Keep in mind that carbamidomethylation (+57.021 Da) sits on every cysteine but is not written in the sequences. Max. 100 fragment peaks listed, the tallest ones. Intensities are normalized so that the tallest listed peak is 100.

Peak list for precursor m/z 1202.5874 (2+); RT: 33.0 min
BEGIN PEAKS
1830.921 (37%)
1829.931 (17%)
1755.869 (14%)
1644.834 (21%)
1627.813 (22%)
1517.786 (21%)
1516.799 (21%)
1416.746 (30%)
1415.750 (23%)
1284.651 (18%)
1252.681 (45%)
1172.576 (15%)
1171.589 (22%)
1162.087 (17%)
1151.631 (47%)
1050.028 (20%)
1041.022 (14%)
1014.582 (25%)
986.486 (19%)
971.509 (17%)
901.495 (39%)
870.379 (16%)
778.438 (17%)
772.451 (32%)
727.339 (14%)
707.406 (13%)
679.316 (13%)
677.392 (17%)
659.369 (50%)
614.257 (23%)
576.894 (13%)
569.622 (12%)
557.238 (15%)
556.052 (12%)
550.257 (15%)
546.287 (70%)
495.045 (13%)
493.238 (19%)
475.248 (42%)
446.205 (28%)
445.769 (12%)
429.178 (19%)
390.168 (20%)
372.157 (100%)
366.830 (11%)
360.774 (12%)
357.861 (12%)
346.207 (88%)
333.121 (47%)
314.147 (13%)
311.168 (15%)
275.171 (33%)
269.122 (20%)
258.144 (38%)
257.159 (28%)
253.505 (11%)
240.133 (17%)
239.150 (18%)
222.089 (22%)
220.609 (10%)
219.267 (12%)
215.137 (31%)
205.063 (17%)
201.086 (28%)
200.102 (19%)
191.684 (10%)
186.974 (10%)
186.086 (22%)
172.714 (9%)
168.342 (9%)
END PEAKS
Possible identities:
1. EIM(ox)GQGQQTYTHLELLAEAQK [firm]
Mods: oxidation on M3 | Elemental formula: C103H166N28O36S | Monoisotopic mass: 2403.1740 Da | Error: -5.7 ppm | Matched intensity: 66% | Bond coverage: 15 of 20 | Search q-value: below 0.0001 | Protein: Uncharacterized protein (Fjoh_0752, A5FLY0) | Protein's organism: Flavobacterium johnsoniae | Observed mass: 2403.160 Da | Stretches of unproven order: E1-M3, G4-Q5, G6-Q7, Q20-K21
Ion assignments: 186.086: int GQ | 200.102: int AQ | 201.086: int AE | 205.063: int M(ox)G | 215.137: a2 | 257.159: y2-H2O | 258.144: y2-NH3 | 275.171: y2 | 314.147: int QGQ | 333.121: int M(ox)GQ | 346.207: y3 | 372.157: b3-H2O | 390.168: b3 | 429.178: b4-H2O | 446.205: int IM(ox)GQ | 475.248: y4 | 546.287: y5 | 557.238: b5-H2O | 614.257: b6-H2O | 659.369: y6 | 772.451: y7 | 870.379: b8-H2O | 901.495: y8 | 1014.582: y9 | 1151.631: y10 | 1252.681: y11 | 1415.750: y12 | 1416.746: y12+i | 1516.799: y13 | 1627.813: y14-NH3 | 1644.834: y14 | 1755.869: y15-NH3 | 1829.931: y16

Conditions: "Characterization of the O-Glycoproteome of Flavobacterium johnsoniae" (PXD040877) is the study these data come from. Sample species: Flavobacterium johnsoniae UW101. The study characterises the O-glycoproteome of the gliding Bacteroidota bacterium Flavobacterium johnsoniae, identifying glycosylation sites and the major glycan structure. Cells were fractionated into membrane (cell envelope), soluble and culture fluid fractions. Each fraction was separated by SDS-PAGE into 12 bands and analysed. The sample: strain: UW101; material: soluble fraction; extract: SDS-PAGE gel bands, trypsin digest. Proteins were cut into peptides with trypsin. The data come from Orbitrap Fusion Lumos.